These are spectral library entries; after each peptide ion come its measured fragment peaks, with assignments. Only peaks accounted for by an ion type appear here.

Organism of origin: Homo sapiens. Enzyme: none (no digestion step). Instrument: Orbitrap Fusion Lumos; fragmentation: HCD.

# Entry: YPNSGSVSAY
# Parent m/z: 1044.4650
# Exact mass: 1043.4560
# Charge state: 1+
m/e & Abundance % & assignment \\
136.076 & 50 & imm Y \\
233.129 & 59 & a2 \\
261.124 & 64 & b2 \\
281.125 & 31 & int PNS-H2O \\
299.135 & 100 & int PNS \\
356.156 & 37 & int PNSG \\
375.167 & 36 & b3 \\
443.189 & 56 & int PNSGS \\
462.198 & 43 & b4 \\
502.192 & 23 & b5-NH3 \\
519.221 & 36 & b5 \\
578.260 & 22 & a6 \\
588.239 & 65 & b6-H2O \\
606.255 & 52 & b6 \\
677.327 & 85 & a7 \\
687.311 & 71 & b7-H2O \\
705.322 & 36 & b7 \\
774.343 & 34 & b8-H2O \\
863.387 & 24 & b9 \\
881.400 & 36 & y9 \\
//
Match probability: 0.99

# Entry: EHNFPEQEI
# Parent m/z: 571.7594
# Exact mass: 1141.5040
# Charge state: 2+
m/e & Abundance % & assignment \\
120.081 & 19 & imm F \\
132.102 & 64 & y1 \\
243.134 & 85 & y2-H2O \\
267.109 & 39 & b2 \\
355.161 & 28 & int PEQ \\
363.141 & 20 & b3-H2O \\
377.663 & 20 & b6(2+) \\
381.151 & 49 & b3 \\
484.204 & 19 & int PEQE \\
500.223 & 26 & a4 \\
510.210 & 48 & b4-H2O \\
528.220 & 100 & b4 \\
736.306 & 17 & b6-H2O \\
754.315 & 50 & b6 \\
864.364 & 18 & b7-H2O \\
882.375 & 54 & b7 \\
1011.414 & 38 & b8 \\
//
Match probability: 0.99